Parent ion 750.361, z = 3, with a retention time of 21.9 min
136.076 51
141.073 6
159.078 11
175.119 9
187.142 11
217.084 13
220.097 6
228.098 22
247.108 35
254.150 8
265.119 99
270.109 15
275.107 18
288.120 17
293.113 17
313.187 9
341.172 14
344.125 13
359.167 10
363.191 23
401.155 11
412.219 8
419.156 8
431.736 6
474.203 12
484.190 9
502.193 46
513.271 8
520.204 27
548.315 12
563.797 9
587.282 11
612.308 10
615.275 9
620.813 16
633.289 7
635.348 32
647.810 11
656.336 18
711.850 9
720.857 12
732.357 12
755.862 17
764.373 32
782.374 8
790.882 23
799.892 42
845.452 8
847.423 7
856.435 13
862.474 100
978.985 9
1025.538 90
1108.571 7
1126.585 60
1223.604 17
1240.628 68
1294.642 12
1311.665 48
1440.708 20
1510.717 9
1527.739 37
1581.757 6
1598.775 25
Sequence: EYSGTIASEANTYLNSK(cam)STR
Est. probability: 0.75
Alternatives: something unlisted (0.25)
Neutral mass: 2248.061 Da
Marked peaks: y7 at 862.474 | a2 at 265.119 | y8 at 1025.538 | y10 at 1240.628 | y9 at 1126.585 | immonium Y at 136.076 | y11 at 1311.665 | y14^2 at 799.892 | y13 at 1527.739 | y5 at 635.348 | y13^2 at 764.373 | b5-H2O at 520.204 | y14 at 1598.775 | y14-H2O^2 at 790.882 | y12 at 1440.708 | y11^2 at 656.336 | y10-NH3 at 1223.604 | int ASE at 288.120 | y13-NH3^2 at 755.862 | b2 at 293.113 | y10^2 at 620.813 | int ASE-H2O at 270.109 | y15^2 at 856.435 | y4 at 548.315 | y6-NH3 at 732.357 | y12^2 at 720.857 | y11-NH3 at 1294.642 | int GT at 159.078 | y10-NH3^2 at 612.308 | y12-H2O^2 at 711.850 | y9^2 at 563.797 | y13-NH3 at 1510.717 | y18^2 at 978.985 | y1 at 175.119 | y8^2 at 513.271 | b4-H2O at 419.156 | y7-NH3 at 845.452 | y9-H2O at 1108.571 | b6-H2O at 633.289 | y15-H2O^2 at 847.423 | y7^2 at 431.736 | y14-NH3 at 1581.757

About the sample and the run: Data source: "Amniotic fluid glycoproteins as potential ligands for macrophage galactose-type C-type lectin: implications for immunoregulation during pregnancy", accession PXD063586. The sample material stems from Homo sapiens. The sample: material: amniotic fluid. Proteins were proteolysed with trypsin. The experiment used Orbitrap Exploris 480 as its mass spectrometer.